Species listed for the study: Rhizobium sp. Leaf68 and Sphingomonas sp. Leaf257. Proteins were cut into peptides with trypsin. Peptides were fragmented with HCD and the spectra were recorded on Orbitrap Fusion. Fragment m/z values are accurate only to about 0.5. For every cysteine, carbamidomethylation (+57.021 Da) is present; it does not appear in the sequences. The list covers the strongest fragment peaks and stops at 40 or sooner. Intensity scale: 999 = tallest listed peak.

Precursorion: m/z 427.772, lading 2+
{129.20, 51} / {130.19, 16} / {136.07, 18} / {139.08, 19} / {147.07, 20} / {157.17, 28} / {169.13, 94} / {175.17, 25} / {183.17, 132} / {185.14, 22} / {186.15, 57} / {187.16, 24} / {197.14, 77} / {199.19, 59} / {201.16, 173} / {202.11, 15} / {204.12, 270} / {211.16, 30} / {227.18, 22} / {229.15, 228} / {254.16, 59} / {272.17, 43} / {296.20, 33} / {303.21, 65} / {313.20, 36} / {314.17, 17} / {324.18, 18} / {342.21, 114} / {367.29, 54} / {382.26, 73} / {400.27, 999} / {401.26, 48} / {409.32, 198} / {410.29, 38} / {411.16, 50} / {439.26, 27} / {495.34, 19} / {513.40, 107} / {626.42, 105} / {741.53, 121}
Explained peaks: 204.12 = y2 | 303.21 = y3 | 400.27 = y4 | 513.40 = y5 | 626.42 = y6 | 741.53 = y7 | 229.15 = b2 | 342.21 = b3 | 129.20 = y1-H2O | 186.15 = y2-H2O | 382.26 = y4-H2O | 211.16 = b2-H2O | 324.18 = b3-H2O | 201.16 = a2 | 401.26 = y4 isotope
Peptide: IDLIPVGK - 99%
Modifications: none; Calculated mass: 853.5273 Da; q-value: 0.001; From protein: Inorganic pyrophosphatase (ppa, A0A147ITS9); Neutral mass: 853.529 Da; Order taken from the database: G7-K8